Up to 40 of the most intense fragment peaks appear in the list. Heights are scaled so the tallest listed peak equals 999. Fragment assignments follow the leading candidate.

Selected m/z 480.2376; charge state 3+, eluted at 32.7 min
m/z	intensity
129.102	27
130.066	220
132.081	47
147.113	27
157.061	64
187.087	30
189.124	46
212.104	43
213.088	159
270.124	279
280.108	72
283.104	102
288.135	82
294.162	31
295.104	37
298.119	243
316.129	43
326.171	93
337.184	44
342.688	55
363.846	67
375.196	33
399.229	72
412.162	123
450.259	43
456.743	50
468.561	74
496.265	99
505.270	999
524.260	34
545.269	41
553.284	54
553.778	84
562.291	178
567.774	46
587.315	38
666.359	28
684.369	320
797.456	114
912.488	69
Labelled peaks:
147.11	y1
450.26	y4
587.32	y5
294.16	y5++
684.37	y6
342.69	y6++
797.46	y7
399.23	y7++
912.49	y8
456.74	y8++
505.27	y9++
337.18	y9+++
562.29	y10++
375.20	y10+++
316.13	b2
129.10	y1-H2O
666.36	y6-H2O
496.27	y9-H2O++
553.28	y10-H2O++
553.78	y10-NH3++
298.12	b2-H2O
412.16	b3-H2O
288.14	a2
212.10	NP internal
213.09	PD internal
326.17	PDL internal
Sequence: EWNPDLPHTTTK, secure, 99%
Precursor mass error: +1.5 ppm | Backbone bonds with an ion: 8 of 11 | Taxon: Homo sapiens

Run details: The sample was taken from Homo sapiens. The data were collected using HCD fragmentation.